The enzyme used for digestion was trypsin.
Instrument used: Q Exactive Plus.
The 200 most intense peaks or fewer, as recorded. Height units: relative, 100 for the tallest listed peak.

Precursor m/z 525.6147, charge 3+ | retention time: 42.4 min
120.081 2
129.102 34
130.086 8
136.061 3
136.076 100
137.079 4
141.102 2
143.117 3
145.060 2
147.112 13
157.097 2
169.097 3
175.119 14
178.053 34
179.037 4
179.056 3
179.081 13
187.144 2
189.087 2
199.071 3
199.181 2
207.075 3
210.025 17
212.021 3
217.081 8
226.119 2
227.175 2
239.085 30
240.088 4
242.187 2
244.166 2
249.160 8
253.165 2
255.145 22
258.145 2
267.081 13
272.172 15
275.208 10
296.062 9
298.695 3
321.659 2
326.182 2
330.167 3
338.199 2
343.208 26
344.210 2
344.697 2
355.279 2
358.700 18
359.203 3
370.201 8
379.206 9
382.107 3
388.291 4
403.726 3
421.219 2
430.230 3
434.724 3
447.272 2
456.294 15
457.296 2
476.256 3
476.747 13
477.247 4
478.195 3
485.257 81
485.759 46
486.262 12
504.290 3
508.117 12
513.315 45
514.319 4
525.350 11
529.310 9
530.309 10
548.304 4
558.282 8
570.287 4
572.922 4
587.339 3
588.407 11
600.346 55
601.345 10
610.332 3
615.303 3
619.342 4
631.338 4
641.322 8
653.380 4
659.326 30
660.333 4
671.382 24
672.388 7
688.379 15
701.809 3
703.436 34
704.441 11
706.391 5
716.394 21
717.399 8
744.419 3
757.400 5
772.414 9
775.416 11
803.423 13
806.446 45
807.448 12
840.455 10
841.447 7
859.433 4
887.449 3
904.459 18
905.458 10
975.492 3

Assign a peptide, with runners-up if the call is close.
LRIM[Oxidation]GTSEASGLAPR
Posterior probability: 0.99
Lower-ranked matches: none

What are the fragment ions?
mz,ion
175.119,y1
253.165,b2-NH3
255.145,y2-NH3
258.145,int SGL
272.172,y2
326.182,y3-NH3
343.208,y3
344.210,y3 13C
344.697,b6^2+
355.279,a3
379.206,b7-H2O^2+
456.294,y4
457.296,y4 13C
513.315,y5
514.319,y5 13C
530.309,b4
587.339,b5
600.346,y6
601.345,y6 13C
653.380,y7-H2O
671.382,y7
672.388,y7 13C
688.379,b6
757.400,b7-H2O
775.416,b7
840.455,b8-CH4SO
887.449,y9
904.459,b8
905.458,b8 13C
975.492,b9